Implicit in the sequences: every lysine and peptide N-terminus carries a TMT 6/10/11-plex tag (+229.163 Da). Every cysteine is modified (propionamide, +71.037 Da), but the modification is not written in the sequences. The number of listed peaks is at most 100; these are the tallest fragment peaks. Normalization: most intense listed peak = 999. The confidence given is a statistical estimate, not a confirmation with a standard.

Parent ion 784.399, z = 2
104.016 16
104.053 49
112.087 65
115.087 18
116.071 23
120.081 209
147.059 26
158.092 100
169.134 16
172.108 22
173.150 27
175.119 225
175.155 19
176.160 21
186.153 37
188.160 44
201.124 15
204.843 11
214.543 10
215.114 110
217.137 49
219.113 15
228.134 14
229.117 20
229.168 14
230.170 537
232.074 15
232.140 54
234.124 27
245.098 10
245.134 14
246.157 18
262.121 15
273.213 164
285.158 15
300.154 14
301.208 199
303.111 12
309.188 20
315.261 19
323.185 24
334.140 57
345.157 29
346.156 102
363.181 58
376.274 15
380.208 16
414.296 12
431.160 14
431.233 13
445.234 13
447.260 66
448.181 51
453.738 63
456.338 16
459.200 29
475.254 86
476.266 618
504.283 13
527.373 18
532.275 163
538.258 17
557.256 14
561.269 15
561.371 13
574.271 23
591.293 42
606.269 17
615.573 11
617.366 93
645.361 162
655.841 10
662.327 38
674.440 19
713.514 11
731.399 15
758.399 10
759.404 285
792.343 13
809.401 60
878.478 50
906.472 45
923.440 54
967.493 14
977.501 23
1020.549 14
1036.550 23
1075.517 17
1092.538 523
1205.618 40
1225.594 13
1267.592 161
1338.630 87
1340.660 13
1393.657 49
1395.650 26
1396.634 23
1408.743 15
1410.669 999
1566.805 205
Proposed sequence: ACGLNFADLMGR (secure, 99%)
Formula: C64[13C]4H111N18[15N]O19S2 | Protein: Synaptic vesicle membrane protein VAT-1 homolog (Vat1, Q62465) | Protein's organism: Mus musculus | Observed mass: 1566.783 Da | Residues whose order the peaks leave open: none
Labelled peaks:
104.053 → imm M
112.087 → imm R-NH3
120.081 → imm F
158.092 → y1-NH3
175.119 → y1
201.124 → int DL-CO
215.114 → y2-NH3
217.137 → int LM-CO
219.113 → int FA
228.134 → int LN
229.117 → int DL
230.170 → intact tag
232.074 → int CG
232.140 → y2
234.124 → int NF-CO
245.134 → int LM
262.121 → int NF
273.213 → a1
285.158 → int GLN
300.154 → int ADL
301.208 → b1
334.140 → int FAD
345.157 → int CGL
346.156 → y3-NH3
363.181 → y3
447.260 → a2
448.181 → int NFAD
459.200 → int CGLN
475.254 → b2
476.266 → y4
504.283 → a3
532.275 → b3
574.271 → y5-NH3
591.293 → y5
617.366 → a4
645.361 → b4
662.327 → y6
759.404 → b5
809.401 → y7
878.478 → a6
906.472 → b6
923.440 → y8
977.501 → b7
1075.517 → b8-NH3
1092.538 → b8
1205.618 → b9
1267.592 → y11

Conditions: Sample from Mus musculus. Conditions of this sample: material: brain myelin; mixed conditions: wild type and FA2H knockout at 6, 13 and 17 months. The protease here was trypsin. Acquired on LTQ Orbitrap Velos. Note that fragments of known charge are reported as if singly charged.